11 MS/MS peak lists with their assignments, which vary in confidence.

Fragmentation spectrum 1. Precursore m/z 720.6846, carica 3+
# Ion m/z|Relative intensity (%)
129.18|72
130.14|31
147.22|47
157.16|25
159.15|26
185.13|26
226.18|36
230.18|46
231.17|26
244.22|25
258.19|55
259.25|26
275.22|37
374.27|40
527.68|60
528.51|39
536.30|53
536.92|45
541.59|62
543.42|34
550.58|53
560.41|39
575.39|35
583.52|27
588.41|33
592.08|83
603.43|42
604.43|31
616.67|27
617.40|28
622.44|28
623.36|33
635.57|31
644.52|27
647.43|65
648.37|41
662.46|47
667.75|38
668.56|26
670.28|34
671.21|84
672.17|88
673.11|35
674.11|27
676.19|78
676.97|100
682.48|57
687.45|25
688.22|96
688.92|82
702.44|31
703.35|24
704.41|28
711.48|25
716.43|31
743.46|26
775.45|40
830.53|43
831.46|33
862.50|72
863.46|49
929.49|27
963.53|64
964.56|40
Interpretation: KPTEFIGGVTS(ph)TSQSWVQK
Match confidence: 0.50
Competing matches: KPTEFIGGVT(ph)STSQSWVQK - 0.45
The peaks do not settle the modification site.
Interpreted peaks, taking the likeliest candidate: 129.18 = y1-H2O+; 147.22 = y1+; 159.15 = Imm-W; 226.18 = b2+; 275.22 = y2+; 374.27 = y3+; 550.58 = b11-H3PO4++; 560.41 = y4+; 603.43 = b5+; 616.67 = y10++; 644.52 = b13-H3PO4++; 647.43 = y5+; 688.22 = precursor-H3PO4+++; 716.43 = b6+; 775.45 = y6+; 830.53 = b8+; 862.50 = y7+; 863.46 = y7+ M+1; 929.49 = b9+; 963.53 = y8+; 964.56 = y8+ M+1

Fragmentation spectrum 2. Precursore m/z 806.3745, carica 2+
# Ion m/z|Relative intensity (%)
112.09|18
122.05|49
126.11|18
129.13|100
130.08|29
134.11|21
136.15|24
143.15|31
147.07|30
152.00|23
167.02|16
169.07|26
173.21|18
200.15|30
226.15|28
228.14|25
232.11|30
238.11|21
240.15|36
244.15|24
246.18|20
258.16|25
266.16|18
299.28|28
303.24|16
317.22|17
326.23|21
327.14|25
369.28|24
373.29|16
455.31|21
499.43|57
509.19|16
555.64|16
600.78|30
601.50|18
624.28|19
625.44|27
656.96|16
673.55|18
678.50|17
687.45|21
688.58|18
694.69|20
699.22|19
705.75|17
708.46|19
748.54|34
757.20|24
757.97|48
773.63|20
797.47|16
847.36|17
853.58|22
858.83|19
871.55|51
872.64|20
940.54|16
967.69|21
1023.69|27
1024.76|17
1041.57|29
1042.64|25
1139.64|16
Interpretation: TGSVQTS(ph)PSSTPVAGR
Match confidence: 0.95
Competing matches: none in contention
Interpreted peaks: 228.14 = b3-H2O+; 232.11 = y2+; 246.18 = b3+; 303.24 = y3+; 317.22 = a4+; 327.14 = b4-H2O+; 455.31 = b5-H2O+; 499.43 = y5+; 600.78 = y6+; 687.45 = y7+; 797.47 = precursor-H2O++; 853.58 = y9-H2O+; 871.55 = y9+; 872.64 = y9+ M+1; 940.54 = y10-H3PO4+; 1041.57 = y11-H3PO4+; 1139.64 = y11+

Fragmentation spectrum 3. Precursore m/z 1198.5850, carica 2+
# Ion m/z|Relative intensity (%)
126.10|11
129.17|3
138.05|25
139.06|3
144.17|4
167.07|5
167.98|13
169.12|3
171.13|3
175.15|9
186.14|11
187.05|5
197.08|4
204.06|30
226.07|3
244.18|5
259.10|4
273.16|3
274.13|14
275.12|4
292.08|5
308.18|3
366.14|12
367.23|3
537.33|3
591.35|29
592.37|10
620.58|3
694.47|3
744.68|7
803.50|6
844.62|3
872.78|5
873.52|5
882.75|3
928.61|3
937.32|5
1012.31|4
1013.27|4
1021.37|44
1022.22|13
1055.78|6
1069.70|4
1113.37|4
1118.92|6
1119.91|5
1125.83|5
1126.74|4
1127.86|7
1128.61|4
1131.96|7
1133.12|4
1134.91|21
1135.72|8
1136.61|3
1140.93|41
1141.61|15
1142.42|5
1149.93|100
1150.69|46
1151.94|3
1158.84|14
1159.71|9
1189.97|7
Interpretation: TSS(ph)PAQGAEASVSALRPDLGFVR
Match confidence: 0.60
Competing matches: T(ph)SSPAQGAEASVSALRPDLGFVR - 0.15; TS(ph)SPAQGAEASVSALRPDLGFVR - 0.15; none of these - 0.10
The peaks do not settle the modification site.
Interpreted peaks, taking the likeliest candidate: 171.13 = b2-H2O+; 175.15 = y1+; 274.13 = y2+; 591.35 = y5+; 592.37 = y5+ M+1; 803.50 = y7+; 844.62 = y16++; 1021.37 = y20++; 1149.93 = precursor-H3PO4++

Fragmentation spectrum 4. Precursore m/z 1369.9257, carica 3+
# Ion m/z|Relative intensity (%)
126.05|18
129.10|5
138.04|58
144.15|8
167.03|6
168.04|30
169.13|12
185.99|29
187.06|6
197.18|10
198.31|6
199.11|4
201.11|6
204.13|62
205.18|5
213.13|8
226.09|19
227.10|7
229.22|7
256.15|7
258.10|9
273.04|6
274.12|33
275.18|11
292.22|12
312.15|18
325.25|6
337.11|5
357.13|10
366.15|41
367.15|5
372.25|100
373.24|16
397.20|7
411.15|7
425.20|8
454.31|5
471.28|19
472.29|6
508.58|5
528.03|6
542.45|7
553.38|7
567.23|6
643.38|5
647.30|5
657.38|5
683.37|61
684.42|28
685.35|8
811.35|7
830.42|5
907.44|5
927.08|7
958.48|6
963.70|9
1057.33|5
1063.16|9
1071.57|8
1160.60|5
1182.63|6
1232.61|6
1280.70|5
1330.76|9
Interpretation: unassigned

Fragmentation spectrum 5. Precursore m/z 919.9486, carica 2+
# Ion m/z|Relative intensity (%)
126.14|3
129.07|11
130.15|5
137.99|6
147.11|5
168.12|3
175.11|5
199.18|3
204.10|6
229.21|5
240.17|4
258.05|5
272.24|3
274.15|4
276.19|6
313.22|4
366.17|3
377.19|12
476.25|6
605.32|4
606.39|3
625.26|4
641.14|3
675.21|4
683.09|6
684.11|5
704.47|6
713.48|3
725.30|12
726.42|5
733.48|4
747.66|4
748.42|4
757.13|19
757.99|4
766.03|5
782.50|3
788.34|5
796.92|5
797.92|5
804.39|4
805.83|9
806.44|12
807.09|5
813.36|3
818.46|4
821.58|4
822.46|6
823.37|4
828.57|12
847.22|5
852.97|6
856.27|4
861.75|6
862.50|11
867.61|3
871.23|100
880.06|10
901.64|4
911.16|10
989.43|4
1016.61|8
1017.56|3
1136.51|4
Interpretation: LDSPSRS(ph)PSKVEVTEK
Match confidence: 0.65
Competing matches: LDS(ph)PSRSPSKVEVTEK - 0.15; LDSPS(ph)RSPSKVEVTEK - 0.15
The peaks do not settle the modification site.
Interpreted peaks, taking the likeliest candidate: 129.07 = y1-H2O+; 147.11 = y1+; 229.21 = b2+; 276.19 = y2+; 377.19 = y3+; 476.25 = y4+; 605.32 = y5+; 704.47 = y6+; 725.30 = b7-H3PO4+; 726.42 = b7-H3PO4+ M+1; 757.13 = y14-H3PO4++; 805.83 = y14++; 822.46 = b8-H3PO4+; 823.37 = b7+; 871.23 = precursor-H3PO4++; 911.16 = precursor-H2O++; 989.43 = b9-H2O+; 1016.61 = y9+; 1017.56 = y9+ M+1; 1136.51 = b11-H3PO4+

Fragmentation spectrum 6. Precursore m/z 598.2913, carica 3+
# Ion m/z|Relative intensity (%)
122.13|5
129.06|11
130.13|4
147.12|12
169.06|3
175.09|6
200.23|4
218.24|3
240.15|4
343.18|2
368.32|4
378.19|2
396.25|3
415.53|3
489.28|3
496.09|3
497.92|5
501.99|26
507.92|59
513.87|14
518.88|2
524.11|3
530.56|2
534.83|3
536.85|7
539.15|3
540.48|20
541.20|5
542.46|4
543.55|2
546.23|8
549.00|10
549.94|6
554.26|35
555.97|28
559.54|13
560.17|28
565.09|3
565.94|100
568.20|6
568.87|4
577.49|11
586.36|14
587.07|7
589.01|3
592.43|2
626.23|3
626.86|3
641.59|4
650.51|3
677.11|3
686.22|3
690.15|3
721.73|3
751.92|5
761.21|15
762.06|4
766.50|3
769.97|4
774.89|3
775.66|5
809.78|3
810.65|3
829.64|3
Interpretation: SSPAAKPGST(ph)PSRPSSAK
Match confidence: 0.75
Competing matches: SSPAAKPGS(ph)TPSRPSSAK - 0.15
The peaks do not settle the modification site.
Interpreted peaks, taking the likeliest candidate: 129.06 = y1-H2O+; 147.12 = y1+; 175.09 = b2+; 218.24 = y2+; 343.18 = b4+; 489.28 = y5+; 507.92 = y15+++ or y16-H3PO4+++; 540.48 = y16+++ or y10-H2O++; 549.00 = y10++; 565.94 = precursor-H3PO4+++; 577.49 = y12-H3PO4++ or y11++; 761.21 = y15++ or y16-H3PO4++; 774.89 = b17-H3PO4++

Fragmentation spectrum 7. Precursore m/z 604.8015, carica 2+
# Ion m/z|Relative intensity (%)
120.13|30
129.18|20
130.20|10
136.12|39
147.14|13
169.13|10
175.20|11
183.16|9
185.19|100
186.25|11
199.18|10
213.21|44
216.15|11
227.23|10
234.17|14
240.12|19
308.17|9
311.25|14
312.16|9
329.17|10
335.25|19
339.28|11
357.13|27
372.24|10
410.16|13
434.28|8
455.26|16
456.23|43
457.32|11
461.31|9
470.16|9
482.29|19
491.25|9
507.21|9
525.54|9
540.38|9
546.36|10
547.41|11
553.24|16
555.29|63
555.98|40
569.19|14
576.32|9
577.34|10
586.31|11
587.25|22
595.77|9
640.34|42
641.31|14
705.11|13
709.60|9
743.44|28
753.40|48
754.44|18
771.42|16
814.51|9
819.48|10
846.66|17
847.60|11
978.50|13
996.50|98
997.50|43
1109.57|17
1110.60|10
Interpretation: VLY(ph)LSAFTSK
Match confidence: 0.99
Competing matches: none in contention
Interpreted peaks: 120.13 = Imm-F; 129.18 = y1-H2O+; 147.14 = y1+; 185.19 = a2+; 213.21 = b2+; 216.15 = y2-H2O+; 234.17 = y2+; 335.25 = y3+; 456.23 = b3+; 457.32 = b3+ M+1; 482.29 = y4+; 553.24 = y5+; 555.29 = y9++; 569.19 = b4+; 595.77 = precursor-H2O++; 640.34 = y6+; 641.31 = y6+ M+1; 753.40 = y7+; 754.44 = y7+ M+1; 978.50 = y8-H2O+; 996.50 = y8+; 997.50 = y8+ M+1; 1109.57 = y9+; 1110.60 = y9+ M+1

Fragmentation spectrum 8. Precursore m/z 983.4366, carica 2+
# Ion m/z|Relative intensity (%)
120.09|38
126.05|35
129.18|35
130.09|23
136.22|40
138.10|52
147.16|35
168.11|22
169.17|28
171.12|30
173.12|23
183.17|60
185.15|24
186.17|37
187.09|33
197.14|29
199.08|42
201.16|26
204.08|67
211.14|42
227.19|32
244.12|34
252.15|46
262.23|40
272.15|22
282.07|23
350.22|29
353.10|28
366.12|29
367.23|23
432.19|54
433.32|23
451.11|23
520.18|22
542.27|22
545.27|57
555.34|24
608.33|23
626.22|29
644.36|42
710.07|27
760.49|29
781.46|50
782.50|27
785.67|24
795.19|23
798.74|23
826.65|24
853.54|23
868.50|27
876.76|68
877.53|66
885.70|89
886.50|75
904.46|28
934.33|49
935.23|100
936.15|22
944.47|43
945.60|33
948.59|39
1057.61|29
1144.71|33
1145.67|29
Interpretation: SLS(ph)T(ph)SGESLYHVLGLDK
Match confidence: 0.30
Competing matches: S(ph)LS(ph)TSGESLYHVLGLDK - 0.25; SLS(ph)TS(ph)GESLYHVLGLDK - 0.10; S(ph)LST(ph)SGESLYHVLGLDK - 0.10; none of these - 0.25
The peaks do not settle the modification site.
Interpreted peaks, taking the likeliest candidate: 136.22 = Imm-Y; 147.16 = y1+; 173.12 = a2+; 183.17 = b2-H2O+; 201.16 = b2+; 262.23 = y2+; 350.22 = b3-H2O+; 432.19 = y4+; 451.11 = b4-H3PO4+; 545.27 = y5+; 644.36 = y6+; 781.46 = y7+; 782.50 = y7+ M+1; 934.33 = precursor-H3PO4++; 944.47 = y8+; 945.60 = y8+ M+1; 1057.61 = y9+; 1144.71 = y10+; 1145.67 = y10+ M+1

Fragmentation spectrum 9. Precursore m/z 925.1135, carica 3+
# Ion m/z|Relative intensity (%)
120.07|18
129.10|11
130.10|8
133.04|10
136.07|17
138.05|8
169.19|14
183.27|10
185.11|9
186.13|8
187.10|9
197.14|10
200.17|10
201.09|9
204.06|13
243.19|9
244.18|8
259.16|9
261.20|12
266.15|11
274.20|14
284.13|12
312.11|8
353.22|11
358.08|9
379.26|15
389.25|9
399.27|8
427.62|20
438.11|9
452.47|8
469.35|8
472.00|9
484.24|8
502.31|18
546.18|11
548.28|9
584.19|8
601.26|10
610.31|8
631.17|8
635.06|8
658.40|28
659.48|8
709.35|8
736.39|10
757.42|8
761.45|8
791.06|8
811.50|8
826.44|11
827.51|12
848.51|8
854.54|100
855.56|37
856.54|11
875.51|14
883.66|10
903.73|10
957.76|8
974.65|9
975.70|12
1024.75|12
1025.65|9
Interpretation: not identified

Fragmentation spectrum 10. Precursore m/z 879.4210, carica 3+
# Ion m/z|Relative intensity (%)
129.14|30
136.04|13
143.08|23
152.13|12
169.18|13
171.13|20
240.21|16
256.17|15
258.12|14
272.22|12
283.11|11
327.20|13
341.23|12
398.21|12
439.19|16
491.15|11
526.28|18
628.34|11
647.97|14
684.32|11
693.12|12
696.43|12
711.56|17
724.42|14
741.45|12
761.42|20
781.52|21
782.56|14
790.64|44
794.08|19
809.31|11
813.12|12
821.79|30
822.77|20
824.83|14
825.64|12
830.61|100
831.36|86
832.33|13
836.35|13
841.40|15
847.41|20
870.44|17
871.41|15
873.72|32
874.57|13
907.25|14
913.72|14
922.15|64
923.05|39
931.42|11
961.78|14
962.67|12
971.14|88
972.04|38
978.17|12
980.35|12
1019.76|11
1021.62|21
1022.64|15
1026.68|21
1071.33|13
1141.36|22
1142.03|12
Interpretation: not identified

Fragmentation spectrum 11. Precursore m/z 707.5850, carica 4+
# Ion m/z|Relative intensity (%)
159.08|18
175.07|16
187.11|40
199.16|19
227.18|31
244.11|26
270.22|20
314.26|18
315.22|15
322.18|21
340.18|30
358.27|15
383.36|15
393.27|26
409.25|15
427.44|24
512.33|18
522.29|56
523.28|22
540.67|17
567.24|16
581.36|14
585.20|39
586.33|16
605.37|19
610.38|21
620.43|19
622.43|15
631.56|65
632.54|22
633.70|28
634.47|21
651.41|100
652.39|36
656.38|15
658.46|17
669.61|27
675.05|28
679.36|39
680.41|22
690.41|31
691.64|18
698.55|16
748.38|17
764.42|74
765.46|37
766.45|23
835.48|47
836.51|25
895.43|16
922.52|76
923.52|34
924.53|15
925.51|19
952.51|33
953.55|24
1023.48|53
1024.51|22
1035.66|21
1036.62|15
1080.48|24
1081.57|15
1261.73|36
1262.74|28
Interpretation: RLS(ph)LESEGAGEGAAASPELSALEEAFR
Match confidence: 0.98
Competing matches: none in contention
Interpreted peaks: 175.07 = y1+; 270.22 = b2+; 322.18 = y2+; 340.18 = b5++; 393.27 = y3+; 409.25 = a3+; 512.33 = b9++; 522.29 = y4+; 523.28 = y4+ M+1; 581.36 = b5-H3PO4+; 605.37 = b11++; 620.43 = b13-H3PO4++; 631.56 = y11++; 651.41 = y5+; 652.39 = y5+ M+1; 669.61 = b13++; 675.05 = y12++; 679.36 = b5+; 680.41 = b5+ M+1; 748.38 = b6-H2O+; 764.42 = y6+; 765.46 = y6+ M+1; 835.48 = y7+; 836.51 = y7+ M+1; 895.43 = b7+; 922.52 = y8+; 923.52 = y8+ M+1; 925.51 = b9-H3PO4+; 952.51 = b8+; 1023.48 = b9+; 1024.51 = b9+ M+1; 1035.66 = y9+; 1036.62 = y9+ M+1; 1080.48 = b10+; 1081.57 = b10+ M+1; 1261.73 = y11+; 1262.74 = y11+ M+1

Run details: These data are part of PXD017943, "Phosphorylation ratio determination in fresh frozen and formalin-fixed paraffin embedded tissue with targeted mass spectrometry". The material is from Homo sapiens. The mass spectrometer was Orbitrap Fusion Lumos. Fragment masses are of low resolution, good to about 0.5 m/z.